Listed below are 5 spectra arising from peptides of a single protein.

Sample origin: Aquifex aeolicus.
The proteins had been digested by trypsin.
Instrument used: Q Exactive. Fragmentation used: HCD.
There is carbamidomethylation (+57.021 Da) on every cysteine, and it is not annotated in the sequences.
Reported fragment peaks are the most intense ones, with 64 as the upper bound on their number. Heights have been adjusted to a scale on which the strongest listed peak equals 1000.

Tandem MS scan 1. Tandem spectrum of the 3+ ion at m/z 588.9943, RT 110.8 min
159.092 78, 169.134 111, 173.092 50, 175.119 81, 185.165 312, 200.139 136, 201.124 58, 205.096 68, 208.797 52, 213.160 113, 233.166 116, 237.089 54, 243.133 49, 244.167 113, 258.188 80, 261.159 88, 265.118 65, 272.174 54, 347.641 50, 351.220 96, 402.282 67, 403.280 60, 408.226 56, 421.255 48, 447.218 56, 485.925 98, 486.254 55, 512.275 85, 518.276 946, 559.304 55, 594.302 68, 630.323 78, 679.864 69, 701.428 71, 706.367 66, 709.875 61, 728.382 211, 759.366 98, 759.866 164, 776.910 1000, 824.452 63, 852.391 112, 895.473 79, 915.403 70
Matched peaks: 175.119 -> y1 +R, 402.282 -> y3 +KV, 258.188 -> y4++ +L, 701.428 -> y6 +GE, 351.220 -> y6++, 630.323 -> y10++, 679.864 -> y11++ +V, 728.382 -> y12++ +P, 485.925 -> y12+++, 776.910 -> y13++ +P, 518.276 -> y13+++, 213.160 -> b2 +VL, 824.452 -> y14-H2O++, 185.165 -> a2, 243.133 -> int(EL), 408.226 -> int(PPVN), 594.302 -> int(PPVNW), 159.092 -> W immonium
Proposed peptide: VLPPVNWEEGELKVR, high

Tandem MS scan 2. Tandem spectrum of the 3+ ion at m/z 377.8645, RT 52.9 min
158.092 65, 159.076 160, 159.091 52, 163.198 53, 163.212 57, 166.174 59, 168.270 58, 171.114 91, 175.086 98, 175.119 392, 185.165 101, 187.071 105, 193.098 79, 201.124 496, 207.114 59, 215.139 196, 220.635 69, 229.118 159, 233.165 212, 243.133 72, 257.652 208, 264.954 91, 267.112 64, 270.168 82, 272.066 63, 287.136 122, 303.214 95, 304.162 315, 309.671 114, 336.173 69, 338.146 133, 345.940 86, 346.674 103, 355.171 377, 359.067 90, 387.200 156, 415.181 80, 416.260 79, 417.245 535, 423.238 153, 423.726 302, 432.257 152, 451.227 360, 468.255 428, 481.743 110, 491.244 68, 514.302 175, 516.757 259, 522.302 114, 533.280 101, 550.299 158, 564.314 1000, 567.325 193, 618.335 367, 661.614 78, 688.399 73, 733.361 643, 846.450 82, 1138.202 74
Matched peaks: 303.214 -> y2 +RK, 432.257 -> y3 +E, 618.335 -> y4 +W, 309.671 -> y4++, 733.361 -> y5 +D, 846.450 -> y6 +I, 423.726 -> y6++, 516.757 -> y8++ +AD, 171.114 -> b2 +VA, 415.181 -> int(ADID), 159.091 -> W immonium
Proposed peptide: VADIDWERK, high

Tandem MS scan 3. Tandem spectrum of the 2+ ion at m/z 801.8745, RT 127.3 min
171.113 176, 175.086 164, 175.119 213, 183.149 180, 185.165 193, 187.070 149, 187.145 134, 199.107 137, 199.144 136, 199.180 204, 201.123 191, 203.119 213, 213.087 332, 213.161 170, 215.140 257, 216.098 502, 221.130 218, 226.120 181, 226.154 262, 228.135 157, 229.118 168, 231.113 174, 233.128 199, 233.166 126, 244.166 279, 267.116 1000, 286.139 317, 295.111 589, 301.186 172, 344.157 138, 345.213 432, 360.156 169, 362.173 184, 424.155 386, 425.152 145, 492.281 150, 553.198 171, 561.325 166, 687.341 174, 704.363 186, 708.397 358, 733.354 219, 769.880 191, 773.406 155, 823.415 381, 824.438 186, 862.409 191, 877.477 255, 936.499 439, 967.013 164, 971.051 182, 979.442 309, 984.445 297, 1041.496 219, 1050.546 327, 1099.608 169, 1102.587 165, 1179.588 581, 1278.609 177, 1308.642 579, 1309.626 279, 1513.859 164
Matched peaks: 561.325 -> y5, 708.397 -> y6 +F, 823.415 -> y7 +D, 936.499 -> y8 +L, 1050.546 -> y9 +N, 1179.588 -> y10 +E, 1308.642 -> y11 +E, 295.111 -> b2 +M(ox)F, 424.155 -> b3 +E, 553.198 -> b4 +E, 231.113 -> b2-CH4SO, 360.156 -> b3-CH4SO, 267.116 -> a2
Proposed peptide: M(ox)FEENLDFETALK, high

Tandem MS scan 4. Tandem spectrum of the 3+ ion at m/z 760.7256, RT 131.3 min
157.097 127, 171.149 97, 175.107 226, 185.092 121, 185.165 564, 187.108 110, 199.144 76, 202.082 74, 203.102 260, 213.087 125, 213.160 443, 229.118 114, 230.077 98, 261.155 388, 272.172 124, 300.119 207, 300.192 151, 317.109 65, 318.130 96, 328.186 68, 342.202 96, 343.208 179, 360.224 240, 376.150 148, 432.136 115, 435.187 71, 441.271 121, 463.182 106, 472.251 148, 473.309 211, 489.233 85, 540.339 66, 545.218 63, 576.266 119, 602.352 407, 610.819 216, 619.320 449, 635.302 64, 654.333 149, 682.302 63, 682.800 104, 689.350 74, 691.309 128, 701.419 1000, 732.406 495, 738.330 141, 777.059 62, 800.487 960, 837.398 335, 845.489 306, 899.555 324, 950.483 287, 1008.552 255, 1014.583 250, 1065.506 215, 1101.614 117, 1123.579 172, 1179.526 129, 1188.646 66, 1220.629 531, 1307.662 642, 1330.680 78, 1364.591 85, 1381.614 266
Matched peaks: 261.155 -> y3 +GGK, 360.224 -> y4 +V, 473.309 -> y5 +L, 602.352 -> y6 +E, 701.419 -> y7 +V, 800.487 -> y8 +V, 899.555 -> y9 +V, 1014.583 -> y10 +D, 1101.614 -> y11 +S, 1330.680 -> y13 +DN, 203.102 -> b2 +TT, 318.130 -> b3 +D, 738.330 -> b6 +YKE, 837.398 -> b7 +V, 950.483 -> b8 +I, 1065.506 -> b9 +D, 1381.614 -> b12 +NSD, 691.309 -> b12++, 187.108 -> y2-NH3, 185.092 -> b2-H2O, 300.119 -> b3-H2O, 463.182 -> b4-H2O, 1364.591 -> b12-NH3, 682.302 -> b12-H2O++, 682.800 -> b12-NH3++, 175.107 -> a2, 157.097 -> int(VG), 171.149 -> int(VV-CO), 199.144 -> int(VV), 202.082 -> int(NS), 229.118 -> int(EV), 230.077 -> int(DN), 317.109 -> int(DNS), 328.186 -> int(VID), 342.202 -> int(EVI), 432.136 -> int(DNSD), 441.271 -> int(VVEL)
Proposed peptide: TTDYKEVIDNSDVVVELVGGK, high
Probably co-isolated: IVSPDYLLFEAPR (2+), giving 213.160 -> b2, 272.172 -> y2, 300.192 -> b3, 343.208 -> y3, 472.251 -> y4, 619.320 -> y5, 732.406 -> y6, 845.489 -> y7, 1008.552 -> y8, 1123.579 -> y9, 1220.629 -> y10, 1307.662 -> y11

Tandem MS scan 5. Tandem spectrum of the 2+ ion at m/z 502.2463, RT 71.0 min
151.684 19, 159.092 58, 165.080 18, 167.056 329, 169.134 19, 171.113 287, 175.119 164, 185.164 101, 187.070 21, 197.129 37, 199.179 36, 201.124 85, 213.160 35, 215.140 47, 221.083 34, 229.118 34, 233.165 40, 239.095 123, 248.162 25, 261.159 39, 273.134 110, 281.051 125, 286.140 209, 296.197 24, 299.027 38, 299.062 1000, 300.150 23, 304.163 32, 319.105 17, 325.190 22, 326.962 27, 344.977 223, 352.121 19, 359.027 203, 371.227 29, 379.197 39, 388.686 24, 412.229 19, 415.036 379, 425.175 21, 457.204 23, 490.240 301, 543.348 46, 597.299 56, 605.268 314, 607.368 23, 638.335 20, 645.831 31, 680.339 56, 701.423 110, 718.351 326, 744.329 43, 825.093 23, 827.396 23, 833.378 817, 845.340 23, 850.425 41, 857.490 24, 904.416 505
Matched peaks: 175.119 -> y1 +R, 304.163 -> y2 +E, 490.240 -> y3 +W, 605.268 -> y4 +D, 718.351 -> y5 +I, 833.378 -> y6 +D, 904.416 -> y7 +A, 171.113 -> b2 +VA, 286.140 -> b3 +D, 187.070 -> int(AD), 201.124 -> int(DI-CO), 229.118 -> int(DI), 159.092 -> W immonium
Proposed peptide: VADIDWER, high

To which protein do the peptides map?
Homoserine dehydrogenase (thrA, O67677).

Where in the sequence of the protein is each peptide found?
VADIDWER (42-49), VADIDWERK (42-50), TTDYKEVIDNSDVVVELVGGK (61-81), MFEENLDFETALK (167-179), VLPPVNWEEGELKVR (325-339).

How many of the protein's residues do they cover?
Residues covered: 58; residues in the protein: 435; coverage: 13%.